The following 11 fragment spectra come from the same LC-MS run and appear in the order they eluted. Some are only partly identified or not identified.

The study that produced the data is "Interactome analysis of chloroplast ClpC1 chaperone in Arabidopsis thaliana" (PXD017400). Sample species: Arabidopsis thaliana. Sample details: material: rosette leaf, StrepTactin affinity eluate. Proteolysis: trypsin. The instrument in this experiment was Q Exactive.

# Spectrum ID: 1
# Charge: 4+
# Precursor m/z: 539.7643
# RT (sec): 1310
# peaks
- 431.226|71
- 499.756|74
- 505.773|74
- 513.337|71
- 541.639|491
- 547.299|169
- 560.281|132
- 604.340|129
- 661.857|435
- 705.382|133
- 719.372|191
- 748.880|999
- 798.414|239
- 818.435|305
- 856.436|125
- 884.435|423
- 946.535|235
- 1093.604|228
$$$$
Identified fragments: 748.88 y13^2; 661.86 y12^2; 884.44 y16^2; 818.44 y7; 798.41 y14^2; 946.54 y8; 1093.60 y9; 719.37 y6; 547.30 y9^2; 604.34 y5
Ranking:
  VDSSGDVC[Propionamide]GATFKVDAETKR [low]

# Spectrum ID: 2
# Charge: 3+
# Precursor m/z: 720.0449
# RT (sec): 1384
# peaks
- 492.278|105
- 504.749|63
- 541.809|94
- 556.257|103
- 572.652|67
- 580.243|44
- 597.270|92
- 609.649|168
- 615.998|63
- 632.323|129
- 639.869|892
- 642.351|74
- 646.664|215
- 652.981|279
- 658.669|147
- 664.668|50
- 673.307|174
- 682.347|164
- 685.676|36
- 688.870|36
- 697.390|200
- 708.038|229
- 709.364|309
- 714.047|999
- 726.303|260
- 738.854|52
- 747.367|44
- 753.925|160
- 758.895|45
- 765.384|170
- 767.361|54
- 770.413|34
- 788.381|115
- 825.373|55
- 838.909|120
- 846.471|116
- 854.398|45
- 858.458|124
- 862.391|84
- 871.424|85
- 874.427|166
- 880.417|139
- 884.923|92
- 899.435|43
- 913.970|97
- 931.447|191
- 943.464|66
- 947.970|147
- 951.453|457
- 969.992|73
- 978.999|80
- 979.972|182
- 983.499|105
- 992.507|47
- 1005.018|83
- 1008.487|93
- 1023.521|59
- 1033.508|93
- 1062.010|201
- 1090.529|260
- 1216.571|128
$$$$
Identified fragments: 714.05 precursor-18^3; 639.87 y11^2; 697.39 y12^2; 765.38 b7; 682.35 y18^3; 753.93 y13^2; 658.67 y17^3; 880.42 b8; 846.47 y15^2; 983.50 b18-18^2; 492.28 y8^2; 541.81 y9^2; 862.39 b8-18; 979.00 y17-17^2; 642.35 y5; 992.51 b18^2; 758.90 b14^2; 747.37 b7-18; 688.87 y12-17^2; 770.41 y6
Ranking:
  LAEEGKLDPVVGRQPQIER, carrying an aluminium ion in place of three protons (+23.958 Da) at an undetermined site [high]

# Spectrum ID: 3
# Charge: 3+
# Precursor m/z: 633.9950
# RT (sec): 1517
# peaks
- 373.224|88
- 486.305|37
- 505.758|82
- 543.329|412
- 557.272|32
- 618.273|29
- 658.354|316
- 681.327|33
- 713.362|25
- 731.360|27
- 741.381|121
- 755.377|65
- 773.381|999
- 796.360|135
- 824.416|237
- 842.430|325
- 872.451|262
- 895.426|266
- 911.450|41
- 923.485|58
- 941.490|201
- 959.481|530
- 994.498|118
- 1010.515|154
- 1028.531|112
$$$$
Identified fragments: 773.38 y7; 959.48 y9; 543.33 y5; 842.43 b8; 658.35 y6; 872.45 y8; 824.42 b8-18; 941.49 b9; 1010.52 b10-18; 741.38 b7; 1028.53 b10; 373.22 y3; 505.76 b10-18^2; 755.38 y7-18; 923.49 b9-18; 486.31 y4
Ranking:
  TGDEKPITVSVDDGIRPT [very high]
Calculated monoisotopic mass: 1898.9585 Da
Specificity: one end was not made by the enzyme

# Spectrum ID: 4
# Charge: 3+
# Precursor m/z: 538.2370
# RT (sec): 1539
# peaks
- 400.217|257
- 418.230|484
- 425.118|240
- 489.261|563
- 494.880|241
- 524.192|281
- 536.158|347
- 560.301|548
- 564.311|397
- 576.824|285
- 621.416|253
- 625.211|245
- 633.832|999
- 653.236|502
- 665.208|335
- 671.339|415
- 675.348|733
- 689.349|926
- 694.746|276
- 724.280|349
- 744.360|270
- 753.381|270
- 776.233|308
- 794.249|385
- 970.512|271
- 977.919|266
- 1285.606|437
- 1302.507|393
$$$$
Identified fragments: 689.35 y7; 489.26 y5; 560.30 y6; 653.24 b5; 418.23 y4; 671.34 y7-18; 724.28 b6; 524.19 b4; 400.22 y4-18
Ranking:
  LQEEEAAEEAAEAAK with an aluminium ion in place of three protons (+23.958 Da); the site is not settled [high]

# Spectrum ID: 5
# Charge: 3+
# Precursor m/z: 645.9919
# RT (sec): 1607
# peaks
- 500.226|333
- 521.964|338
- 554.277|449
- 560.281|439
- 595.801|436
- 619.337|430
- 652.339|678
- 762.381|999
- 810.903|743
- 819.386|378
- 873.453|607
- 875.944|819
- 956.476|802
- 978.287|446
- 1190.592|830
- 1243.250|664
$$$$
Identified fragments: 762.38 y13^2; 1190.59 y10; 875.94 y15^2; 956.48 y8; 810.90 y14-17^2; 652.34 y11^2; 560.28 y9^2; 595.80 y10^2; 819.39 y14^2
Ranking:
  ANLNGYLAYH[Carbamidomethyl]TGQSLEK [very low]
  ANLNGYLAYHTGQSLE[Carbamidomethyl]K [very low]
Positional isomers that this scan does not fully resolve.

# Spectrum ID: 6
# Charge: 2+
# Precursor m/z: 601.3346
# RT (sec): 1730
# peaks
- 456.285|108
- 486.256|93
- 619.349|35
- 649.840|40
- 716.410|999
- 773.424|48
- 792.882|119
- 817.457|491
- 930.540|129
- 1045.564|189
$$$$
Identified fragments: 716.41 y6; 817.46 y7; 1045.56 y9; 930.54 y8; 456.29 y4; 486.26 b5; 619.35 y5
Ranking:
  GVDITPYPIAR [very high]
Calculated monoisotopic mass: 1200.6503 Da
Specificity: one end was not made by the enzyme

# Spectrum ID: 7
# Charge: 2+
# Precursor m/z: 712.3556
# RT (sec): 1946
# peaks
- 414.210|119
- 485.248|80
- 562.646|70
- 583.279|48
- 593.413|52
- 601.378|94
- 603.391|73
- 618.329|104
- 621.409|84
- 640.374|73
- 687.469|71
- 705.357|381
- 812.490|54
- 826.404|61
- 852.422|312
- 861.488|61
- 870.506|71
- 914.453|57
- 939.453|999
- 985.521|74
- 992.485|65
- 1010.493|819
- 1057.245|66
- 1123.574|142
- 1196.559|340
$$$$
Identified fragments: 939.45 y8; 1010.49 y9; 705.36 y6; 1196.56 y10; 852.42 y7; 414.21 b3; 618.33 y5; 485.25 b4; 992.49 y9-18
Ranking:
  LNWASFSTGEK[Formyl]R [low]
  LNWASFST[Formyl]GEKR [very low]
  LNWASFS[Formyl]TGEKR [very low]
Positional isomers that this scan does not fully resolve.

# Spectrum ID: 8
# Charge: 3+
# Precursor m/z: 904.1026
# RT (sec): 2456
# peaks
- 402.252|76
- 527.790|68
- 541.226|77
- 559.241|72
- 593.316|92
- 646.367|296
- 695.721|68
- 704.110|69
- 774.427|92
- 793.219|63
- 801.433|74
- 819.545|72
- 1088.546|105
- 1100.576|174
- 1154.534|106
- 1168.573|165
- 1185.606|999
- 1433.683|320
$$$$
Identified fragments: 1185.61 y10; 1433.68 y12; 646.37 y5; 1168.57 y10-17; 1088.55 y9; 774.43 y6; 541.23 b6-18; 402.25 y3; 559.24 b6
Ranking:
  SAAEEALQSFSGVTM[Oxidation]PNAEQPFRLN [high]
Calculated monoisotopic mass: 2709.2704 Da
Specificity: one end was not made by the enzyme

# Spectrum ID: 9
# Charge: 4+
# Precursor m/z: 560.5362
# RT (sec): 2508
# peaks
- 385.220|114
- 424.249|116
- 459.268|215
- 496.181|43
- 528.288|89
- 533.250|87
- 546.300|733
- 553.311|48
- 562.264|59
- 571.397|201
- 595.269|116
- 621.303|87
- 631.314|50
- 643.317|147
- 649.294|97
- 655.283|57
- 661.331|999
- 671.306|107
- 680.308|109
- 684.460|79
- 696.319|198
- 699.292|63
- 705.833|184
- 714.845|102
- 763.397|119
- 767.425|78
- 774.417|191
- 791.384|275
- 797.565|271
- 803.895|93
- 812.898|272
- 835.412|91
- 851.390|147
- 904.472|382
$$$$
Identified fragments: 661.33 y6; 546.30 y5; 904.47 b9; 791.38 b8; 459.27 y4; 774.42 y7; 643.32 y6-18; 763.40 a8; 595.27 b6; 385.22 y3-17; 528.29 y5-18
Ranking:
  AALSVEPVLPSFTEIDSGNLR and an aluminium ion in place of three protons (+23.958 Da), position not fixed by the fragments [low]

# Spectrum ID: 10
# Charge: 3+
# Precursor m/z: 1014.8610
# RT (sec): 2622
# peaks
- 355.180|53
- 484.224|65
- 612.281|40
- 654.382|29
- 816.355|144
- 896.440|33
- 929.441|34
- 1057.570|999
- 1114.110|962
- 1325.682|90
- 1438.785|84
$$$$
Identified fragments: 1057.57 b19^2; 1114.11 b20^2; 816.36 y8; 355.18 PWA internal; 612.28 PWAEAG internal; 929.44 y9
Ranking:
  TLLFGEKPVTVFGIRNPEDIPWAEAGAD [low]

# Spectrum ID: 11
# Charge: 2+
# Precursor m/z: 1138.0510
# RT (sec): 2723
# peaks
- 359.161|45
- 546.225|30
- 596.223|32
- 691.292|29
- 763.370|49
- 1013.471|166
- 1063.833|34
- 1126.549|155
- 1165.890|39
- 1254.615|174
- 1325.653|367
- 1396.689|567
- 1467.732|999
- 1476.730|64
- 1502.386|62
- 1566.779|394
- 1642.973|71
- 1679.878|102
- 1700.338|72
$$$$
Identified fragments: 1467.73 y13; 1396.69 y12; 1566.78 y14; 1325.65 y11; 1254.62 y10; 1013.47 y8; 1126.55 y9; 1679.88 y15; 763.37 y6; 359.16 y3; 596.22 b5; 691.29 b6-18
Ranking:
  YTDESLVAAAQLSYQYISD[Dehydrated]R [moderate]
  YTDESLVAAAQLSYQYIS[Dehydrated]DR [very low]
Positional isomers that this scan does not fully resolve.